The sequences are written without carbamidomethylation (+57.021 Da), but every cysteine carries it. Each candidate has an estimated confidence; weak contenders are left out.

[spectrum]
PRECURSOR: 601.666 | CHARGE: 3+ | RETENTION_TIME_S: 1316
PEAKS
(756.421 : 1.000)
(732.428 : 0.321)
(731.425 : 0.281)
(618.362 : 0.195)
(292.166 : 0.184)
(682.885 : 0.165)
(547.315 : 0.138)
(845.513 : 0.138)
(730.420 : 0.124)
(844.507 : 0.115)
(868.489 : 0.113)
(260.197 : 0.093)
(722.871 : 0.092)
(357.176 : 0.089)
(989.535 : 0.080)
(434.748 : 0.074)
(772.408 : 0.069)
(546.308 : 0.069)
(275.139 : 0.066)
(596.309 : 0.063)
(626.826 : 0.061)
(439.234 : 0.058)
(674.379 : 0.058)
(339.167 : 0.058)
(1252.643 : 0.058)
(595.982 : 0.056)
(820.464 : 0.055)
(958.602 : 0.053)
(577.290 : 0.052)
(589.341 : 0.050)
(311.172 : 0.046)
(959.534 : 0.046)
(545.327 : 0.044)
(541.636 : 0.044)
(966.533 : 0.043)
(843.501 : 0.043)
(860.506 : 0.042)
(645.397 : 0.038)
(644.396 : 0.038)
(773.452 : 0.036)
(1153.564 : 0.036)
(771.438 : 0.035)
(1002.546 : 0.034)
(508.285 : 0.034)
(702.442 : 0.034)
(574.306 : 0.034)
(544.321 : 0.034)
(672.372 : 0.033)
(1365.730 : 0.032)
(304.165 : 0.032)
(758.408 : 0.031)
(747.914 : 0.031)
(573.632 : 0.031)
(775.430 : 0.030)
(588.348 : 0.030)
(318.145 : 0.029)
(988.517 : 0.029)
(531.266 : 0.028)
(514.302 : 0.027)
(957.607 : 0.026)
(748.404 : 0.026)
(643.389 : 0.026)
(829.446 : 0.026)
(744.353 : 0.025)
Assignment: YKFEIRPGQGGPNVLK, good, 90%
Mods: none
Calculated monoisotopic mass: 1801.9839 Da
Bonds covered: 7 of 15
From protein: 1,4-alpha-glucan branching enzyme GlgB (glgB, Q1D654)
Precursor neutral mass: 1801.976 Da
Order not shown by the fragments: I5-R6, P7-N13, L15-K16
Matched peaks: 260.197 is y2, 966.533 is y10, 618.362 is y12++, 682.885 is y13++, 756.421 is y14++, 820.464 is y15++, 547.315 is y15+++, 292.166 is b2, 439.234 is b3, 722.871 is b13++, 772.408 is b14++, 674.379 is y13-NH3++, 747.914 is y14-NH3++, 275.139 is b2-NH3, 311.172 is int PNV
Further peaks fit a co-eluting peptide: ENLISVQQLR (2+, m/z 600.34): 357.176 is b3, 544.321 is y4, 643.389 is y5, 730.420 is y6, 843.501 is y7

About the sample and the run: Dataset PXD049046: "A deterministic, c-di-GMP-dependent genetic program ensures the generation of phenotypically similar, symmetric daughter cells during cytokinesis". The origin of the sample is Myxococcus xanthus. Sample conditions: material: cells; treatment: biotin 100 µM and cephalexin 35 µg/ml; time: 4 h; medium: 1% CTT liquid medium; extract: streptavidin enrichment of biotinylated proteins, on-bead tryptic digest. For digestion, trypsin was used. Recorded with HCD fragmentation (instrument: Orbitrap Exploris 480).